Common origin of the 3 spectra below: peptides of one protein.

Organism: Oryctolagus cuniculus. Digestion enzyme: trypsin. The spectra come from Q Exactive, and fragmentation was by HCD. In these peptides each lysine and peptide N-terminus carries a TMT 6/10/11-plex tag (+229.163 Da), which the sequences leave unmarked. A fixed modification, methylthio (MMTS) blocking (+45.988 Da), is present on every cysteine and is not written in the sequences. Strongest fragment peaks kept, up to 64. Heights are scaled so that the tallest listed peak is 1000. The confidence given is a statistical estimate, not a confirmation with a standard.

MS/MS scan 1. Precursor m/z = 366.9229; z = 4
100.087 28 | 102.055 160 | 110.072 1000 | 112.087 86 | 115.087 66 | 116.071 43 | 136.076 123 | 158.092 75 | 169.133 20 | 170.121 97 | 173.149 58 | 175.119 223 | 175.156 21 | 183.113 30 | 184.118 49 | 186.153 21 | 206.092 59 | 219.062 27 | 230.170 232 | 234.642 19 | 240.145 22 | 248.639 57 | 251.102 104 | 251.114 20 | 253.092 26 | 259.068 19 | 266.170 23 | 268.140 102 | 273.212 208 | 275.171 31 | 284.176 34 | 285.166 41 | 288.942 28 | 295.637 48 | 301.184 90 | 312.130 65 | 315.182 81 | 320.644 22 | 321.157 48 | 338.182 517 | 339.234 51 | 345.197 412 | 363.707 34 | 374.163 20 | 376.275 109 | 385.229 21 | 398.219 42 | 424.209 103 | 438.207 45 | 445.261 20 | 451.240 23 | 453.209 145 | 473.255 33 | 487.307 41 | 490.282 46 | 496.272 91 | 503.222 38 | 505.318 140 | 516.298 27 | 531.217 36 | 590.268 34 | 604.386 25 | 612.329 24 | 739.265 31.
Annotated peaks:
110.072 → imm. H
112.087 → imm. R-NH3
136.076 → imm. Y
158.092 → y1-NH3
175.119 → y1
230.170 → whole tag
253.092 → int HD
285.166 → int QR
295.637 → y4++
315.182 → b3++
321.157 → y2-NH3
338.182 → y2
345.197 → b1
363.707 → b4++
374.163 → y8+++
438.207 → b5++
445.261 → a2
453.209 → y3
473.255 → b2
531.217 → int QRPC
590.268 → y4
612.329 → b3-NH3
739.265 → y5
Match: DQRPCHDYR - 0.99

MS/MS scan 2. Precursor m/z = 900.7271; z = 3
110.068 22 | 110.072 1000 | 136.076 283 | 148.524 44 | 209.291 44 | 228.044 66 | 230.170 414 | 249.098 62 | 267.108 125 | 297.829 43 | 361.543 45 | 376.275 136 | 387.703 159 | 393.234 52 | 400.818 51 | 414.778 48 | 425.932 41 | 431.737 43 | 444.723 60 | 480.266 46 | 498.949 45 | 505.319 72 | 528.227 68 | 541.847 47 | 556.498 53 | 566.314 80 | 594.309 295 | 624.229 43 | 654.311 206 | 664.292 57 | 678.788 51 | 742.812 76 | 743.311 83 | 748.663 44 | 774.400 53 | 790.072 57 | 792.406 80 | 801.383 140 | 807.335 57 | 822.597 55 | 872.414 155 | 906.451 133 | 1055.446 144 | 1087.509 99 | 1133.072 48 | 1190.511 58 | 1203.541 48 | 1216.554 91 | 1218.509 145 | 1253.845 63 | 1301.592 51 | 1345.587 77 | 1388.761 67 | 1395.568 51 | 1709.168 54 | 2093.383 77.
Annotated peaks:
110.072 → imm. H
136.076 → imm. Y
230.170 → whole tag
249.098 → int HE-H2O
267.108 → int HE
376.275 → y1
393.234 → b1
480.266 → b2
505.319 → y2
566.314 → a3
594.309 → b3
654.311 → y3
664.292 → y9-H2O++
742.812 → b10++
743.311 → b10++ isotope
774.400 → b5-H2O
792.406 → b5
801.383 → y4
807.335 → b11++
872.414 → y5
906.451 → b6
1055.446 → b7
1087.509 → y7
1190.511 → a8
1216.554 → y8
1218.509 → b8
1345.587 → y9
Match: YSNPTNCYHEESQAFCEK - 0.99

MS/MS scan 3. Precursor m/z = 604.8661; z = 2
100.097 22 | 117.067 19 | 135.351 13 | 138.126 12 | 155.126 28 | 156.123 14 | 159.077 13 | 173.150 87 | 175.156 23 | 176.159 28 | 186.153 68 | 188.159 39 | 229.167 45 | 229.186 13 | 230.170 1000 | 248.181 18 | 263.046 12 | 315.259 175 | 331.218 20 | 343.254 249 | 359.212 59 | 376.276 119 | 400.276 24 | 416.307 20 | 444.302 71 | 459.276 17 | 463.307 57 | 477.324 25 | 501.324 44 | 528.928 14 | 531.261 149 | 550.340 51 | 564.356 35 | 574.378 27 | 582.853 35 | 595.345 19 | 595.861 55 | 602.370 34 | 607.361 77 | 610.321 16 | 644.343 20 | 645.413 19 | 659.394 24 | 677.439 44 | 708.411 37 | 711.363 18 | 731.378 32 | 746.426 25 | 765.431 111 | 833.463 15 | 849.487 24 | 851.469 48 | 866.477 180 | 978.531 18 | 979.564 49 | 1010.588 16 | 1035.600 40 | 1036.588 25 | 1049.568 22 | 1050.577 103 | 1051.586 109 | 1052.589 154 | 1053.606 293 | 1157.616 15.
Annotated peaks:
230.170 → whole tag
315.259 → a1
343.254 → b1
376.276 → y1
416.307 → a2
444.302 → b2
463.307 → y2
501.324 → b3
550.340 → y3
574.378 → a4
595.861 → precursor-H2O++
602.370 → b4
607.361 → y4
659.394 → b5
708.411 → y5
746.426 → b6
765.431 → y6
833.463 → b7
866.477 → y7
Match: LTGTGSSK - 0.99
Likely also present: EGDLSTK [z=2] - y2 477.324, b3 531.261, y3 564.356, b4 644.343, y4 677.439, b5 731.378, y6 849.487

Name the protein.
Alpha-2-macroglobulin (A2M, G1SQ70).

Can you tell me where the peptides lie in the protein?
YSNPTNCYHEESQAFCEK (272-289), LTGTGSSK (335-342), DQRPCHDYR (427-435).

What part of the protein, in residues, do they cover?
35 of 1467 residues covered (2%).